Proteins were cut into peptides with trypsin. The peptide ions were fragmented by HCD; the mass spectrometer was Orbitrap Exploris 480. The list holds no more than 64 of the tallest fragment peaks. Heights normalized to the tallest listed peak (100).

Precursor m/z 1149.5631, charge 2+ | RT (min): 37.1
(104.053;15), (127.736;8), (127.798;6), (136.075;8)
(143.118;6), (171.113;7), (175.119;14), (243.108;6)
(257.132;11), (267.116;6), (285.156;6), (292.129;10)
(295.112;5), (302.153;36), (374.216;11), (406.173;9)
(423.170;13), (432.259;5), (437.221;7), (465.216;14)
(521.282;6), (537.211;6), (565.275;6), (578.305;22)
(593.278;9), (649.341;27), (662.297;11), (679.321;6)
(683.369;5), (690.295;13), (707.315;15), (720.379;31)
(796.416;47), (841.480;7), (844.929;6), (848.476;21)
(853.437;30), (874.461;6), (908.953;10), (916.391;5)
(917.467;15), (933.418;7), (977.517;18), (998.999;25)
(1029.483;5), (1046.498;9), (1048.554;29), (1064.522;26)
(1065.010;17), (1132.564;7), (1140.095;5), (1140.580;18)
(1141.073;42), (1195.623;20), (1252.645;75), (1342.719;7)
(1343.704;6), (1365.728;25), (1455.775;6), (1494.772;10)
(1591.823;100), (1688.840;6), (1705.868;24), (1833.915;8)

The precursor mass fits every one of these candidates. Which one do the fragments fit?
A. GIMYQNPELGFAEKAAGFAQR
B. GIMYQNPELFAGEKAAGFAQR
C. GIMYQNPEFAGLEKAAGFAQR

A fits best.

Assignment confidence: 90%
Peak assignments: y1 (175.119), y3 (374.216), y4 (521.282), y5 (578.305), y6 (649.341), y7 (720.379), y8 (848.476), y9 (977.517), y10 (1048.554), y11 (1195.623), y12 (1252.645), y13 (1365.728), y13²⁺ (683.369), y14 (1494.772), y15 (1591.823), y15²⁺ (796.416), y16 (1705.868), y16²⁺ (853.437), y17 (1833.915), y17²⁺ (917.467), y18²⁺ (998.999), y19²⁺ (1064.522), b2 (171.113), b3 (302.153), b4 (465.216), b5 (593.278), b6 (707.315), b8 (933.418), b9 (1046.498), y16-NH3 (1688.840), y16-NH3²⁺ (844.929), y17-NH3²⁺ (908.953), b6-NH3 (690.295), b8-NH3 (916.391), a2 (143.118), a4 (437.221), a6 (679.321), internal QN (243.108), internal MY-CO (267.116), internal YQ (292.129), internal MY (295.112), internal YQN (406.173), internal MYQ (423.170), internal MYQN (537.211), imm M (104.053), imm Y (136.075)